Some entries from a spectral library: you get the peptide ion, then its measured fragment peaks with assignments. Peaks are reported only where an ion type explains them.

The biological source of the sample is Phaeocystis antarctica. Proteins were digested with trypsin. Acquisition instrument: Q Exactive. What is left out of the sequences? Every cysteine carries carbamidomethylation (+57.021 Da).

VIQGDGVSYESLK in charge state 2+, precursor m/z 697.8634
101.071 497 imm(Q)
129.102 369 y1-H2O
130.086 187 y1-NH3
136.076 336 imm(Y)
147.113 316 y1
185.165 999 a2
186.087 85 internal QG
213.160 232 b2
242.148 153 internal IQ
301.114 90 internal QGD
341.218 69 b3
347.230 188 y3
476.268 118 y4
582.780 266 y11-H2O 2+
639.326 145 y5
726.366 450 y6
882.456 225 y8
1054.501 431 y10
1165.537 197 y11-NH3
1182.567 136 y11
Assignment confidence: 0.99